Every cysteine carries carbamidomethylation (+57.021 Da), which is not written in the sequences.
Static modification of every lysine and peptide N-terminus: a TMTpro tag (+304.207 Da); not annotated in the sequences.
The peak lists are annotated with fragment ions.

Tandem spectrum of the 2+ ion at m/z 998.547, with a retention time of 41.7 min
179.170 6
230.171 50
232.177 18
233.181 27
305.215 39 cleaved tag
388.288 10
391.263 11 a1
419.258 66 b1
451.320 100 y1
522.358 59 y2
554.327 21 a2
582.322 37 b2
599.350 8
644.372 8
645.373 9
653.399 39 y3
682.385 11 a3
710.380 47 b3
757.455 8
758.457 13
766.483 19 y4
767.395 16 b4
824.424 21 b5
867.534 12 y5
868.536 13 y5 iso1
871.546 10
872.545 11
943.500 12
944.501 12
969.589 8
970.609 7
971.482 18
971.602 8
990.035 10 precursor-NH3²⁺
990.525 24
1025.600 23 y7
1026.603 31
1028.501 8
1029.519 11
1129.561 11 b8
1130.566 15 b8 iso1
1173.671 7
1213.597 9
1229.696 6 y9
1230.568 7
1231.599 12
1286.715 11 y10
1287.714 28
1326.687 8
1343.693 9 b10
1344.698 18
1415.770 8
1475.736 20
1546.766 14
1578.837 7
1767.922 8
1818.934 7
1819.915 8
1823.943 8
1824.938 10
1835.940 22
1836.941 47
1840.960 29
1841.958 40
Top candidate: NYQGGFGTTLMAK [0.99]
Monoisotopic mass: 1995.0745 Da
Bond coverage: 11 of 12
Protein match: 3-hydroxyisobutyrate dehydrogenase, mitochondrial (HIBADH, P31937)
Location: 272-284
Organism: Homo sapiens
Specificity: one end was not made by the enzyme
Order not fixed by the main ion series: G7-T8

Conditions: This one is from Homo sapiens. The protease used was trypsin. Fragmentation by HCD; spectra measured on Q Exactive HF.